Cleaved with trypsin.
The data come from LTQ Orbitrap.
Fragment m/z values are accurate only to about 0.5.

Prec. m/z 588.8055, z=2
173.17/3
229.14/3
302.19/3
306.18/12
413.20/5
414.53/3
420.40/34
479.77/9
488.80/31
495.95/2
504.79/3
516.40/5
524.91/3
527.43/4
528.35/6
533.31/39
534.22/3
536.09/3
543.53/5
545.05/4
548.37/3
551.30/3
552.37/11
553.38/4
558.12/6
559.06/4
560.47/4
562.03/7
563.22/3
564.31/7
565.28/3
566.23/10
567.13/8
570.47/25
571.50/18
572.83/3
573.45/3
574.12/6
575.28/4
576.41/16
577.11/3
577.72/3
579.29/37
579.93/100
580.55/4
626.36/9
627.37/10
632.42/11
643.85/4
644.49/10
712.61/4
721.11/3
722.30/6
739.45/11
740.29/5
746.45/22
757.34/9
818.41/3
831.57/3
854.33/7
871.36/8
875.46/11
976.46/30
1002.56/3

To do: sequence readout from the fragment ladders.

The precursor, m/z 588.8055 with charge state 2+, has neutral mass 1175.596 Da.

The y ions, taken from the C-terminus, build up from water plus a proton (19.018):
y2 306.18: +287.16 = perhaps M + R, or T + W (order unknown)
y3 420.40: +114.22 = N
y4 533.31: +112.91 = L/I
y5 632.42: +99.11 = V
y6 746.45: +114.03 = N
y7 875.46: +129.01 = E
y8 976.46: +101.00 = T
Intact peptide (MH+) less the final y ion: 200.14 = perhaps A + E, or L/I + S, or T + V (order unknown)

b ions: N-terminus first, starting mass one proton (1.007):
b? 302.19: +301.18 = perhaps D + W (order unknown)
b? 644.49: +342.30 = perhaps R + W (order unknown)
b? 757.34: +112.85 = L/I
b? 1002.56: +245.22 = perhaps M + N (order unknown)
End of the b ladder to MH+ - H2O: 156.03 = R

Between the cleavages of b 1002.56 and y 306.18, by the precursor mass: 131.13 = M

Reading, N- to C-terminus: [200.14]TENVLNMR (unresolved stretches are given as masses). Each L may be isoleucine.

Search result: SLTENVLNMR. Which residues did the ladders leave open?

The gap of 200.14 is SL, calculated 200.116.
Calculated mass 1175.597 Da; observed 1175.596 Da.

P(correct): 99%
Identified fragments: parent-H2O++ = 579.93, y4 = 533.31, y3 = 420.40, y8++ = 488.80, y8 = 976.46, y6 = 746.45, y2 = 306.18, b7-H2O = 739.45, y7 = 875.46, y5 = 632.42, b6 = 644.49, b6-NH3 = 627.37, b7 = 757.34, b6-H2O = 626.36, y8-H2O++ = 479.77, b5-NH3 = 528.35, b7-H2O iso1 = 740.29, b4-H2O = 413.20, a2 = 173.17, b9 = 1002.56, b3 = 302.19, y4 iso1 = 534.22